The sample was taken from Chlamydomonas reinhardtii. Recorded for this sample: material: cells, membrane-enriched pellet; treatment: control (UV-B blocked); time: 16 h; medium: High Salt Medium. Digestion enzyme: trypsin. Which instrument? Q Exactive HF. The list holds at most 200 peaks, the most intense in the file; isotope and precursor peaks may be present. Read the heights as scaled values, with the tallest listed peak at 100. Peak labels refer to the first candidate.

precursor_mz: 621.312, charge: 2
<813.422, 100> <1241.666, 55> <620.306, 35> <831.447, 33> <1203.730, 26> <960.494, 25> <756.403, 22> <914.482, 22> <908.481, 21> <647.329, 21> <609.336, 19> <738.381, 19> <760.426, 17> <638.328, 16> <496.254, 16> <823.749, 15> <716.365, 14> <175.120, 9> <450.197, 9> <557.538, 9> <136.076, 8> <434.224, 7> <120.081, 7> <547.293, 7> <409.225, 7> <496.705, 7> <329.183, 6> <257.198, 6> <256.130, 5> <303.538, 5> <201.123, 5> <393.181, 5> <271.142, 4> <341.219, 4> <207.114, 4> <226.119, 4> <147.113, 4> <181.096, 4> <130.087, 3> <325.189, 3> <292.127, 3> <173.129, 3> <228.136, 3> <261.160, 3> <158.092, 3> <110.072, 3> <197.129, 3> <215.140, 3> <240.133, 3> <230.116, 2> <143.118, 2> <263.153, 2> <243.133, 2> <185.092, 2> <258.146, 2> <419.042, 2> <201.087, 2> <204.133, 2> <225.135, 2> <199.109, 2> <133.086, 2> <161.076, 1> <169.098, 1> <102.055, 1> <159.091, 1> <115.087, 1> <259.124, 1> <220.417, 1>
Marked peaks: y1 = 175.120, y3 = 409.225, y4 = 496.254, y5 = 609.336, y6 = 756.403, y7 = 813.422, y8 = 914.482, y1-NH3 = 158.092, y6-H2O = 738.381, a1 = 102.055, a2 = 199.109, Imm-F = 120.081
Interpretation: EPTTGFLSFSR
Confidence: 0.99
Alternative assignments: none
Elemental formula: C56H84N14O18
Bond coverage: 7 of 10
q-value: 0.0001
Source protein: CGL160/ATPI domain-containing protein (CHLRE_01g049600v5, A0A2K3E7Y5)
Organism: Chlamydomonas reinhardtii
Observed mass: 1240.609 Da